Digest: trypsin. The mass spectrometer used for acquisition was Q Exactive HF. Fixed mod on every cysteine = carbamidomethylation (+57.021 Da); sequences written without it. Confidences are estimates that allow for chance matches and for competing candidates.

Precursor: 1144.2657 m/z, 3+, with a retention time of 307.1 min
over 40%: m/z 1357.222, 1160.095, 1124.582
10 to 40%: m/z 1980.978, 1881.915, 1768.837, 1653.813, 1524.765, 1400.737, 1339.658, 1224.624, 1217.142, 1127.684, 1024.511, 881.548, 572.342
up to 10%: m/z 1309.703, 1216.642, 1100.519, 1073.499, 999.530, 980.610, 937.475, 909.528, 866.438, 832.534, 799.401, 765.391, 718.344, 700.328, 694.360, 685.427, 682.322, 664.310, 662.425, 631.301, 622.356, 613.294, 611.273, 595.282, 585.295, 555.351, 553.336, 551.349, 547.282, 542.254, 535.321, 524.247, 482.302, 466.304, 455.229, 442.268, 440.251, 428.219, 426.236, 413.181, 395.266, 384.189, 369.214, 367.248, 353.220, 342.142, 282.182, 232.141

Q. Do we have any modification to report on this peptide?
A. Negative.

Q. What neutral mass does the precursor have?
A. M = (m/z − 1.00728) × 3 = 3429.775 Da.

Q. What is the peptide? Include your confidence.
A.
- SLSGGASASPALLAPVAVLDEGKDTVSATAFSLDGR, 0.99

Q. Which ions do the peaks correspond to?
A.
232.141	y2+
282.182	int. PAL
369.214	int. SPAL
384.189	b5-H2O+
395.266	int. PALL
455.229	b6-H2O+
466.304	int. PALLA
542.254	b7-H2O+
547.282	y5+
613.294	b8-H2O+
631.301	b8+
694.360	y6+
700.328	b9-H2O+
718.344	b9+
765.391	y7+
866.438	y8+
937.475	y9+
999.530	b12+
1024.511	y10+
1124.582	y22++
1160.095	y23++
1216.642	y24++
1217.142	y24++ M+1
1224.624	y12+
1339.658	y13+
1357.222	y27++
1400.737	y28++
1524.765	y15+
1653.813	y16+
1768.837	y17+
1881.915	y18+
1980.978	y19+

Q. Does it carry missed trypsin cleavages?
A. The enzyme failed to cut after K23, giving a count of 1.